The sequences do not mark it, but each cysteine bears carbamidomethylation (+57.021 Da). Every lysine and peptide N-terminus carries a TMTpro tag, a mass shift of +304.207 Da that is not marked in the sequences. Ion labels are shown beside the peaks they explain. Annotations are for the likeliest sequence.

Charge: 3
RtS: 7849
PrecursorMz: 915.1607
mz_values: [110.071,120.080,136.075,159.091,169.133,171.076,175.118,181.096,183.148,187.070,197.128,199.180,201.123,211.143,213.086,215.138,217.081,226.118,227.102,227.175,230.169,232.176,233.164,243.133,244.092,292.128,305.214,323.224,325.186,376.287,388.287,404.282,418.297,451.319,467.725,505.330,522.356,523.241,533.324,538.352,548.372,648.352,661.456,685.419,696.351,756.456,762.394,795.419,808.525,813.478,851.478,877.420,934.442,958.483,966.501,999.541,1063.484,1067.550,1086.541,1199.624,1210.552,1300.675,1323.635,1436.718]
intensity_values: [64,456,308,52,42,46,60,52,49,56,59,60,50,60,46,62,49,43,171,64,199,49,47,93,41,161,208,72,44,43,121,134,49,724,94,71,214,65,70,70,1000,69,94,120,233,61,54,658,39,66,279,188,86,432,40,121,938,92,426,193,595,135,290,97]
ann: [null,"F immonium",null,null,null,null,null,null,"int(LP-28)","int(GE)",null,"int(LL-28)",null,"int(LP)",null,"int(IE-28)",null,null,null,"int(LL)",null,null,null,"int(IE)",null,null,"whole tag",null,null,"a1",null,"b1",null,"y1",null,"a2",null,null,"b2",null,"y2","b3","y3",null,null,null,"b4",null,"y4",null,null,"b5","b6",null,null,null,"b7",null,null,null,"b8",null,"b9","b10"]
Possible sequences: {"VEDNDGEFLLIEAADFLPK": "firm"}
Modified residues: only the fixed ones
Chemical formula: C113[13C]14H197N23[15N]4O39
Monoisotopic mass: 2742.4613 Da
Error: -0.4 ppm
Bond coverage: 14 of 18
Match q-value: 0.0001
Protein match: Protein ecdysoneless homolog (Ecd, Q9CS74)
Location: 109-127
Order not shown by the fragments: I11-D15

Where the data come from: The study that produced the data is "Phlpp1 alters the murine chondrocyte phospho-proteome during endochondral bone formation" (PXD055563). The material is from Mus musculus. Recorded for this sample: material: chondrocytes; extract: total protein (unenriched); fraction: 10. Digested with trypsin. The instrument was Orbitrap Fusion Lumos.